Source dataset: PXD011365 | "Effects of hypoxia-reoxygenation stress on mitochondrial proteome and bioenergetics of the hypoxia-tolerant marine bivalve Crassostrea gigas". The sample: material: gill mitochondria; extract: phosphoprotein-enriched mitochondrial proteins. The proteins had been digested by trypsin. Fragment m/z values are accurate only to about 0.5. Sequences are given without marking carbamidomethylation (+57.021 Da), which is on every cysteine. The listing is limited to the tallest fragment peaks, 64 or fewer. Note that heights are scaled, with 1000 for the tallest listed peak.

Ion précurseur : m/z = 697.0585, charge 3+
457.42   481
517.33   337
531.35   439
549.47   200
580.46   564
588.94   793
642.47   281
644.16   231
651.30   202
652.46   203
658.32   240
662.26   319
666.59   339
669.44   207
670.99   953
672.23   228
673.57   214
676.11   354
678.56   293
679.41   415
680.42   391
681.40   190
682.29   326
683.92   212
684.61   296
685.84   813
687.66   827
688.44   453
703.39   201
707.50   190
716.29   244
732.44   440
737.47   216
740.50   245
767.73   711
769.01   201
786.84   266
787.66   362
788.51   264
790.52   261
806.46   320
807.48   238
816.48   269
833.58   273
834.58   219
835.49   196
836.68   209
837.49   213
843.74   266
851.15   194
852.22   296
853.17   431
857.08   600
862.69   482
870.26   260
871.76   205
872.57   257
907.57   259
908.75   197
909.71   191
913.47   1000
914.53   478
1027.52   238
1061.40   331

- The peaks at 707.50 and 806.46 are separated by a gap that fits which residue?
  Spacing 98.96 -> valine (V), residue mass 99.07.

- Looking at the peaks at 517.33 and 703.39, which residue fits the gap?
  The step is 186.06; tryptophan (W) has residue mass 186.08 and matches it.

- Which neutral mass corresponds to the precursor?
  The calculation (m/z − 1.00728) × 3 returns 2088.154 Da.

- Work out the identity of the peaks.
  517.33 → y4+
703.39 → y5+
816.48 → y6+
913.47 → y7+
457.42 → y7++
1027.52 → y8+
642.47 → y10++
707.50 → b6+
806.46 → b7+
588.94 → b10++
786.84 → b13++
843.74 → b14++
907.57 → b15++
914.53 → y7+ M+1

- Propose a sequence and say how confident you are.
    LVHMLLVQQNPLWLQEK (near certain, 99%)

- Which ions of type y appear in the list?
  y4, y5, y6, y7, y8 and y10.